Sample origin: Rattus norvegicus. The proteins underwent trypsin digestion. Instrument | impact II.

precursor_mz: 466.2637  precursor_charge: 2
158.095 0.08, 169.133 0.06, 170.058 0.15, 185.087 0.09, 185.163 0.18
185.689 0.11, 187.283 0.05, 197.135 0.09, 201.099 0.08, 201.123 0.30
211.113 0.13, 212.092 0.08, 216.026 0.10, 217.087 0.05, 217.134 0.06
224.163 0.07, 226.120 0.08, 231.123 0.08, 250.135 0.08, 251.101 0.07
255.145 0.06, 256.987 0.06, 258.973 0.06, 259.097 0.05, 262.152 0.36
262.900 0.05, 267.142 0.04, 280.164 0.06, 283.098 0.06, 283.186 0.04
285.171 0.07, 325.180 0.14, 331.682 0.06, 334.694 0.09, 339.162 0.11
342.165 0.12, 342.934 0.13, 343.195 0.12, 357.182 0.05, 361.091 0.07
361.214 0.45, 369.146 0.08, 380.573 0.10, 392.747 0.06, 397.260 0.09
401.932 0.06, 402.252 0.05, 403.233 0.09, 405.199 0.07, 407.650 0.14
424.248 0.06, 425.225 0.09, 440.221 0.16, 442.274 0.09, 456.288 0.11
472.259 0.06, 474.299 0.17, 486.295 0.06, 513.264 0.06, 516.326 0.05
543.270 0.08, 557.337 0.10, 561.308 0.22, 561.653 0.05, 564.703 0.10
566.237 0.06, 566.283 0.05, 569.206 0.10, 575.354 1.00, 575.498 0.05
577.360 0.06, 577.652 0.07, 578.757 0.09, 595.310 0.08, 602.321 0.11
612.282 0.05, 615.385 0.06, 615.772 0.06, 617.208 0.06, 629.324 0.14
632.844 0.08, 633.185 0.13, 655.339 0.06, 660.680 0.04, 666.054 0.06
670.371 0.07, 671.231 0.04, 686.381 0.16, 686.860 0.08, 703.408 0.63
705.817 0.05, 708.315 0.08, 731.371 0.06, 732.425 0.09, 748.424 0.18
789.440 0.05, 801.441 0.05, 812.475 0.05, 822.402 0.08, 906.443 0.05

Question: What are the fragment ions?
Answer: 262.152 y2, 361.214 y3, 474.299 y4, 575.354 y5, 703.408 y6, 357.182 b3, 670.371 b6, 158.095 y1-17, 456.288 y4-18, 557.337 y5-18, 686.381 y6-17, 339.162 b3-18, 440.221 b4-18, 201.123 a2, 343.195 int. QTL

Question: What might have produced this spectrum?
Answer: EVQTLVSR, very high, 99%